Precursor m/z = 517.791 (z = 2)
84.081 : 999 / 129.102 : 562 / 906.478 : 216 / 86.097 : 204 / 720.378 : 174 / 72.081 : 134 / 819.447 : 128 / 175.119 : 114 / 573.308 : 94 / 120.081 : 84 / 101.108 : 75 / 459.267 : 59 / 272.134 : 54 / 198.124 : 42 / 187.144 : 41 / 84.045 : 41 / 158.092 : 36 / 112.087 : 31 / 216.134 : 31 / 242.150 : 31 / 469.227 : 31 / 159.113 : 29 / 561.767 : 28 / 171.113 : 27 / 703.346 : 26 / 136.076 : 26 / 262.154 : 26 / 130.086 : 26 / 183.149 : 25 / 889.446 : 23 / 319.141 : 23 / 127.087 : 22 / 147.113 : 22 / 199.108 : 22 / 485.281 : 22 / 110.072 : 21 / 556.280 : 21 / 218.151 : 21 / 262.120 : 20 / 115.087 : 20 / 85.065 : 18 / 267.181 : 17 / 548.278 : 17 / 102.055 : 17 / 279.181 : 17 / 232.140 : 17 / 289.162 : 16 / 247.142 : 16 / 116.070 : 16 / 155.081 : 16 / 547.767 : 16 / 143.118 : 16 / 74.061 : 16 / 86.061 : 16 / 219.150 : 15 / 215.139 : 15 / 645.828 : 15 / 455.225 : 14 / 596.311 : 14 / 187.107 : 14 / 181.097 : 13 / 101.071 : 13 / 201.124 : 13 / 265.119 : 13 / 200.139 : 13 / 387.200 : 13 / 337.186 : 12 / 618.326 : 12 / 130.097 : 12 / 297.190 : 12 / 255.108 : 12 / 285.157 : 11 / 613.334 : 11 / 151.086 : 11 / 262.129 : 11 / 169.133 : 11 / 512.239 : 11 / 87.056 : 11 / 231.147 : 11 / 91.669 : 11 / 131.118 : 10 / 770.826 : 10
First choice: KSVFNGLNR
Reliability: secure
Runners-up: none found
Monoisotopic mass: 1033.5669 Da | Cleavages seen: 7 of 8 | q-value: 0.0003 | Protein match: Decorin (Dcn, Q01129) | Observed mass: 1033.567 Da | Order not shown by the fragments: G6-L7
Peak labels: 175.119 (y1+) | 289.162 (y2+) | 459.267 (y4+) | 573.308 (y5+) | 720.378 (y6+) | 819.447 (y7+) | 906.478 (y8+) | 216.134 (b2+) | 158.092 (y1-NH3+) | 272.134 (y2-NH3+) | 556.280 (y5-NH3+) | 703.346 (y6-NH3+) | 889.446 (y8-NH3+) | 198.124 (b2-H2O+) | 199.108 (b2-NH3+) | 297.190 (b3-H2O+) | 101.108 (a1+) | 285.157 (internal-NGL) | 319.141 (internal-FNG) | 72.081 (imm. V) | 84.081 (imm. K-NH3) | 86.097 (imm. L/I) | 87.056 (imm. N) | 112.087 (imm. R-NH3) | 120.081 (imm. F)

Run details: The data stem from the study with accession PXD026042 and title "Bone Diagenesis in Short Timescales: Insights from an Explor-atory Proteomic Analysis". The sample derives from Rattus rattus. Experimental condition: material: limb bone; extract: acid-insoluble guanidine hydrochloride extract. The proteins were cleaved with trypsin. Mass spectrometer used: Q Exactive HF.